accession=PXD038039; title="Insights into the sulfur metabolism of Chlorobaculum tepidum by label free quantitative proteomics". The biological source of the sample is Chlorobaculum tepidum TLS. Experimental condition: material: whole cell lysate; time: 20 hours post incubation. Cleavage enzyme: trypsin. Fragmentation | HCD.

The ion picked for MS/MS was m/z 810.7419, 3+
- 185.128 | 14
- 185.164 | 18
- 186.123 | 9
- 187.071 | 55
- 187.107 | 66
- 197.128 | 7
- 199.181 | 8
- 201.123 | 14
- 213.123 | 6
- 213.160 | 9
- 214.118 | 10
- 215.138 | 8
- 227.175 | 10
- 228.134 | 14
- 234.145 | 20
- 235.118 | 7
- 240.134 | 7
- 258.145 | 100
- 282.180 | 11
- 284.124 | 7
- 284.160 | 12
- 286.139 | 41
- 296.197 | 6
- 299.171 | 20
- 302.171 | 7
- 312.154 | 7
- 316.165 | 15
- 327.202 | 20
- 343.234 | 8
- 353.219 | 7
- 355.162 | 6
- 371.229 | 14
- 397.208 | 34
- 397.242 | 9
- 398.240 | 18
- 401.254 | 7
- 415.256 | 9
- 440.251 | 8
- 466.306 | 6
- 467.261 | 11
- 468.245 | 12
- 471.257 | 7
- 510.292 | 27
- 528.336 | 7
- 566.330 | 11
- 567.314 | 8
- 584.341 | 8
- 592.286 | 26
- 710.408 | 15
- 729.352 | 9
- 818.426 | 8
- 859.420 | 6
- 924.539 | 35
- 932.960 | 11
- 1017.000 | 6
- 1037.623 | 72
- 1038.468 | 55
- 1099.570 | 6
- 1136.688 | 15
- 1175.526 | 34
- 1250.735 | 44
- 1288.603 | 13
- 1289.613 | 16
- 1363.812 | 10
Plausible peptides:
#1 GEVLPAFIDTVLHPFSDATMNR	90%
PTMs: none
Elemental formula: C109H168N28O33S
Explained intensity: 33%
Bonds covered: 7 of 21
Source protein: Carotenoid phi-ring synthase (crtU, Q8KFK3)
Protein positions: 218-239
Species: Chlorobaculum tepidum
Labelled peaks:
- 187.071: b2
- 258.145: a3
- 282.180: internal LPA
- 286.139: b3
- 316.165: internal PAF
- 567.314: b6
- 592.286: y5
- 1038.468: y9
- 1175.526: y10
- 1288.603: y11
- 1289.613: y11 M+1
Likely interfering peptide: SVAINVLLTSLLYSK/2 at m/z 810.98, with b2 187.107, y2 234.145, b4 371.229, y3 397.208, y4 510.292, b6 584.341, y6 710.408, y8 924.539, y9 1037.623, y10 1136.688, y11 1250.735, y12 1363.812